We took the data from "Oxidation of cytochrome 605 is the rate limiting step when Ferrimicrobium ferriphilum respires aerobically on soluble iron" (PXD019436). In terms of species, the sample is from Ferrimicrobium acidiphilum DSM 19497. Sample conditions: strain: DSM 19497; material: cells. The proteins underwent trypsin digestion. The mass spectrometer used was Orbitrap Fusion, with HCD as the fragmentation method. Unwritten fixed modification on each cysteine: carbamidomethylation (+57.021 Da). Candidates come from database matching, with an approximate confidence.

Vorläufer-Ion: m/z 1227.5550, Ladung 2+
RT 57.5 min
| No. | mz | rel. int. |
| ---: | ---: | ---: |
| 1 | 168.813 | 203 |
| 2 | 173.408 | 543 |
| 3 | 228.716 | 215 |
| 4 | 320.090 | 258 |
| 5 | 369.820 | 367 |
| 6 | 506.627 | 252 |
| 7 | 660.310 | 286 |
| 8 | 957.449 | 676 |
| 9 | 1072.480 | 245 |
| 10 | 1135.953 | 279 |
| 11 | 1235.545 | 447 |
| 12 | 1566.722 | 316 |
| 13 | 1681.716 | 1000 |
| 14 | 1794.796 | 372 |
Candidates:
1. M(+15.99)GDVQLIDSMLYDGLFCAFDK: 0.90
Elemental formula: C108H164N24O35S3 | Cleavages seen: 7 of 20
Marked peaks: [(1681.716, "y14"), (957.449, "y8"), (1235.545, "y10"), (1794.796, "y15"), (1566.722, "y13"), (660.310, "b6"), (320.090, "b3"), (1072.480, "y9")]